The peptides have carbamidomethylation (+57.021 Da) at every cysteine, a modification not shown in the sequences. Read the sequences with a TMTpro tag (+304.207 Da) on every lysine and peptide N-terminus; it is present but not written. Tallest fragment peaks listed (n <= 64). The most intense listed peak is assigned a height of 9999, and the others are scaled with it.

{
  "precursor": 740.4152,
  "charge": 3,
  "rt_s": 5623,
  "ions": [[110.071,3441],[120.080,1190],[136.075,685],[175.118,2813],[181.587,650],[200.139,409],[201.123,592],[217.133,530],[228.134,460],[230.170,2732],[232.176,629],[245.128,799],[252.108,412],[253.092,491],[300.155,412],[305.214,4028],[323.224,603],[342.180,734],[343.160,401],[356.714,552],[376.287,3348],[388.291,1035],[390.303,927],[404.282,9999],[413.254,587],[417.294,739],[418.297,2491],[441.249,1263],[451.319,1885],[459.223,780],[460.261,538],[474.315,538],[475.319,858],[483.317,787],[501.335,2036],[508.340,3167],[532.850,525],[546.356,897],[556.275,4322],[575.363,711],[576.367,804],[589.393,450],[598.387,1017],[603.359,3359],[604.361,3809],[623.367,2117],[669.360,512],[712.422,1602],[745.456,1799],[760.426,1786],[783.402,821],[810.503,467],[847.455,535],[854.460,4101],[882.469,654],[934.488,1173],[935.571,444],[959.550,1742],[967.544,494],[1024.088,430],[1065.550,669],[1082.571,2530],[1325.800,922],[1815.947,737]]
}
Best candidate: VPPFVDLNVSSHDGK
Certainty: 0.99
Runners-up: none close
Mods: only the fixed ones
Molecular formula: C88[13C]14H161N21[15N]4O29
Mass error: -0.2 ppm
Share of listed intensity explained: 52%
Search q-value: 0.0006
Protein match: ATP-dependent RNA helicase DDX18 (Ddx18, Q8K363)
Species: Mus musculus
Measured neutral mass: 2218.224 Da
Order not fixed by the main ion series: V5-D6, L7-V9
Fragment ions: 404.282 [b1] | 556.275 [PPFVD internal] | 305.214 [cleaved tag] | 110.071 [imm H] | 376.287 [a1] | 508.340 [y2] | 623.367 [y3] | 501.335 [b2] | 451.319 [y1] | 745.456 [b4] | 760.426 [y4] | 959.550 [b6] | 441.249 [PPFV internal] | 120.080 [imm F] | 934.488 [y6] | 598.387 [b3] | 459.223 [PFVD internal] | 1815.947 [y14] | 342.180 [PPF internal] | 847.455 [y5] | 669.360 [PPFVDL internal] | 343.160 [DLN internal]

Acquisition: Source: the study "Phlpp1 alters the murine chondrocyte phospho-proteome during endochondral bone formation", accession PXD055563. Biological source: Mus musculus. Conditions of this sample: material: chondrocytes; extract: total protein (unenriched); fraction: 12. Enzyme used for proteolysis: trypsin. Note that the instrument was Orbitrap Fusion Lumos.